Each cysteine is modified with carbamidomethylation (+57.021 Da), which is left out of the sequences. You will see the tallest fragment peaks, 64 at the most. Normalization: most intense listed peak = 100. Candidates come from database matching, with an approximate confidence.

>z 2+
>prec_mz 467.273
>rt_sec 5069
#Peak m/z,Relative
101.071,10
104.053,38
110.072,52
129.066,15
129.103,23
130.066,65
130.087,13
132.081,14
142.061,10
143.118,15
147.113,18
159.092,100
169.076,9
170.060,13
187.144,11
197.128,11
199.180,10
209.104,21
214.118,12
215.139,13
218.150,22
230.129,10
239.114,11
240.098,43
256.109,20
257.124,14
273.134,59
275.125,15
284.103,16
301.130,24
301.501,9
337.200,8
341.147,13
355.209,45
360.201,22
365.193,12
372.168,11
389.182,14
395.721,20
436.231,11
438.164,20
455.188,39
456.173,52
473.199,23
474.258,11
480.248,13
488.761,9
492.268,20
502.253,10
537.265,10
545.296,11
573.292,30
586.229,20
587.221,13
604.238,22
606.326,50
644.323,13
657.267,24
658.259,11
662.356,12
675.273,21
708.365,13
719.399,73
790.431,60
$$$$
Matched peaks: 147.113 = y1 +K, 218.150 = y2 +A, 606.326 = y5 +PYQ, 215.139 = b2 +LT, 129.103 = y1-H2O, 130.087 = y1-NH3, 197.128 = b2-H2O, 187.144 = a2, 101.071 = immonium Q
Top candidate: LTIPYQAK
Reliability: favoured
Observed mass: 932.531 Da

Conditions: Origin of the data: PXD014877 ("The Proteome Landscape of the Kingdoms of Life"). Sample conditions: organism: Gallus gallus; fraction: high-pH fraction 7. The digesting enzyme was trypsin. Which instrument and fragmentation? Q Exactive and HCD.